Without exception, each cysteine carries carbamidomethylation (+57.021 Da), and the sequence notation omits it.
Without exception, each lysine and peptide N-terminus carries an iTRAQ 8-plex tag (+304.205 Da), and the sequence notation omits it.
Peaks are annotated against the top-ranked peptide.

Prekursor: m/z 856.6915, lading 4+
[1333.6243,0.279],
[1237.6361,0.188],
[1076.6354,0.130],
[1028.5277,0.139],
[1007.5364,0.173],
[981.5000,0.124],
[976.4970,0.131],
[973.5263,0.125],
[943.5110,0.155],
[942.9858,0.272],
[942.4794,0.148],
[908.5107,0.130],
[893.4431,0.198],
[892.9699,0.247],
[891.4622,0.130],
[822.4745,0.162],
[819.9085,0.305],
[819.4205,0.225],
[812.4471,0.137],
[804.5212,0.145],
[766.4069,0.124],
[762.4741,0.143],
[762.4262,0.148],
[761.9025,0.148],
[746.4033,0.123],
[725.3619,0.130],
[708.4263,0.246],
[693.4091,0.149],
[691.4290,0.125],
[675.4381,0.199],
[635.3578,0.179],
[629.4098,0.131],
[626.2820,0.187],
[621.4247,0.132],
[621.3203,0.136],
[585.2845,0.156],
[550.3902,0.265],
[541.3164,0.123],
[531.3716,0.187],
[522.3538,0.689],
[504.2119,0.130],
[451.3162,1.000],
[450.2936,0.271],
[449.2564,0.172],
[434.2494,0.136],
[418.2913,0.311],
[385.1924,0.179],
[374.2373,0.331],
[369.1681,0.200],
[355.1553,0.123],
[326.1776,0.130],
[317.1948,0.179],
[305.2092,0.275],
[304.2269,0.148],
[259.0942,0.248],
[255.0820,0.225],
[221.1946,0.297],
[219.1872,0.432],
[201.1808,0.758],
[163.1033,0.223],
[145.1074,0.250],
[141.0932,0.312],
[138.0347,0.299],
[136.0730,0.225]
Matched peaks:
451.3162  y1 +K
522.3538  y2 +A
708.4263  y3 +W
822.4745  y4 +N
766.4069  b5
1007.5364  b7 +QI
761.9025  b11^2+
819.4205  b12^2+ +N[+0.9840]
942.4794  b14^2+ +FV
976.4970  y6-NH3
136.0730  immonium Y
305.2092  intact tag
942.9858  b14^2+ iso1
Likeliest peptide: SGPYGQIFRPDN[+0.9840]FVFGQSGAGNNWAK 0.80; or SGPYGQIFRPDNFVFGQSGAGNNWAK as its M+1 isotope 0.05
The 1 Da shift has two readings: isotope or deamidation.

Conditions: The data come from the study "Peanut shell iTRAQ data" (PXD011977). Species: Arachis hypogaea. Sample conditions: run type: fraction series; material: shell; extract: high-pH reversed-phase peptide fraction; itraq channels: mixed treatment conditions. Protease used: trypsin. Note that the instrument was TripleTOF 5600.